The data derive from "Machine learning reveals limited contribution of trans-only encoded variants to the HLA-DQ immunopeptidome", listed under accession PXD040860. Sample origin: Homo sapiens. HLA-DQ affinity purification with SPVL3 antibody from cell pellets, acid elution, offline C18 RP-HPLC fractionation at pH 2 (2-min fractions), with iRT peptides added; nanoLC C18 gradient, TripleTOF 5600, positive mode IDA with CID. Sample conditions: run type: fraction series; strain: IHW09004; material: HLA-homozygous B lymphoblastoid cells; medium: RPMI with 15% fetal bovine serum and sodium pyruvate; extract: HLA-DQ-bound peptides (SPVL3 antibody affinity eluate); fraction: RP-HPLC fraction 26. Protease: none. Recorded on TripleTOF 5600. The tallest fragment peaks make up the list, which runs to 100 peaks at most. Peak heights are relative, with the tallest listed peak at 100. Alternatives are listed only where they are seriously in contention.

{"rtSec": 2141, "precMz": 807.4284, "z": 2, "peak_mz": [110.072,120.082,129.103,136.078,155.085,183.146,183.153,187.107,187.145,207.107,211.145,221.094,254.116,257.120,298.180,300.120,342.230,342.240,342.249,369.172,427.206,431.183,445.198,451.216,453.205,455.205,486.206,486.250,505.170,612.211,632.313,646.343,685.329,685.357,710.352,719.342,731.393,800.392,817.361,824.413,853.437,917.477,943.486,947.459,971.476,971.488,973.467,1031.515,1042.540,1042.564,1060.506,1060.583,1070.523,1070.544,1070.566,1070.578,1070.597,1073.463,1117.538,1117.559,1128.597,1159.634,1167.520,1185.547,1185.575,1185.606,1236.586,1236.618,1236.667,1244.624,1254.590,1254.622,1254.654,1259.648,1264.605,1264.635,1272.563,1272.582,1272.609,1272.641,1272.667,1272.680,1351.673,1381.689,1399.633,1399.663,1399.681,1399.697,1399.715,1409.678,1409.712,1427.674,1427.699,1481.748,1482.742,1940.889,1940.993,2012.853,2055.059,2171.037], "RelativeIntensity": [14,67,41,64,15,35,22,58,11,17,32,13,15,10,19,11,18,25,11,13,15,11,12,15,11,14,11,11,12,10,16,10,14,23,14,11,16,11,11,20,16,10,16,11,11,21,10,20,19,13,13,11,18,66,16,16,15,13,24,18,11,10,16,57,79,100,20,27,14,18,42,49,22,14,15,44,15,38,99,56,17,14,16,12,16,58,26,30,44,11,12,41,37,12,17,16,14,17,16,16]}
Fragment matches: 342.240 is y(3) +PII, 1060.583 is y(9), 1159.634 is y(10) +V, 155.085 is b(2) +GP, 455.205 is b(4) +NW, 710.352 is b(6) +VR, 824.413 is b(7) +N, 971.488 is b(8) +F, 486.250 is b(8)^2, 1070.544 is b(9) +V, 1185.575 is b(10) +D, 1272.609 is b(11) +S, 685.329 is b(12)^2 +P, 1482.742 is b(13) +I, 1042.564 is y(9)-H2O, 1254.590 is b(11)-H2O, 1351.673 is b(12)-H2O, 427.206 is a(4), 943.486 is a(8), 1244.624 is a(11), 298.180 is internal SPI, 300.120 is internal DSP, 120.082 is F immonium
Best match: GPNWVRNFVDSPII, confident, 99%
Modifications: none | Elemental formula: C75H112N20O20 | Error: +3.8 ppm | Matched intensity: 27% | Backbone bonds with an ion: 11 of 13 | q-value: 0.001 | From protein: Lysosomal acid glucosylceramidase (GBA1, P04062) | Protein positions: 429-442 | Organism: Homo sapiens | Measured neutral mass: 1612.842 Da | Order taken from the database: G1-P2, N3-W4